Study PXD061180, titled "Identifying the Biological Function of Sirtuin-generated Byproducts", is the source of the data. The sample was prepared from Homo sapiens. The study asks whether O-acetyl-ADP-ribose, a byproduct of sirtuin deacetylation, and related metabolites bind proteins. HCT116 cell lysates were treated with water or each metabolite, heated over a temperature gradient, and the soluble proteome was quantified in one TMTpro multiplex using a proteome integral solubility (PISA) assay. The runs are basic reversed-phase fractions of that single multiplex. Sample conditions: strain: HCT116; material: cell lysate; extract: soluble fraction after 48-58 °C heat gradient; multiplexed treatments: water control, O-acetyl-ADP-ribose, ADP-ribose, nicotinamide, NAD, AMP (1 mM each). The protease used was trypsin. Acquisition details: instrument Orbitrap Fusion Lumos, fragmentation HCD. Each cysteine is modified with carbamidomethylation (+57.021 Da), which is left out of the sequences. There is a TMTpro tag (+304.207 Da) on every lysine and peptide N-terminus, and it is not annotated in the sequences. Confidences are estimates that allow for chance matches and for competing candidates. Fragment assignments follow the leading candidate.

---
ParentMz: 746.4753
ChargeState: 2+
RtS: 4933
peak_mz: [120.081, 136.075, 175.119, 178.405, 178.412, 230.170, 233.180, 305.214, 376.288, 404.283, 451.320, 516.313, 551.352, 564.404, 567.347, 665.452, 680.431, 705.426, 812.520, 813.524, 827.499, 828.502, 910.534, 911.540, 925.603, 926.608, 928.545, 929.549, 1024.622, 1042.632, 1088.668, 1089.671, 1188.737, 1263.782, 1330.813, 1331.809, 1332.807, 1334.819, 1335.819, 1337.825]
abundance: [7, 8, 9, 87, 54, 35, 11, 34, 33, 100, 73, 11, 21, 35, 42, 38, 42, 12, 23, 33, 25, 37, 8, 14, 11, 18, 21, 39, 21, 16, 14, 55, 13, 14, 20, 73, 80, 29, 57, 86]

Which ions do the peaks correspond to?
immonium F	120.081
immonium Y	136.075
tag ion	305.214
a1	376.288
b1	404.283
y1	451.320
y2	564.404
b2	567.347
y3	665.452
b3	680.431
y4	812.520
b4	827.499
b5-H2O	910.534
y5	925.603
b5	928.545
y6	1088.668

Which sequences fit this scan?
- VYLFTIK [0.99]

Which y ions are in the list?
y1, y2, y3, y4, y5 and y6.

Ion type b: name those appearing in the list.
b1, b2, b3, b4 and b5.

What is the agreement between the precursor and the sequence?
By calculation the m/z is 746.4752, which means an error of +0.2 ppm.

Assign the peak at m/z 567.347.
Ion: b2. m/z: 567.347. Corresponds to the first 2 residues (VY), charge 1+.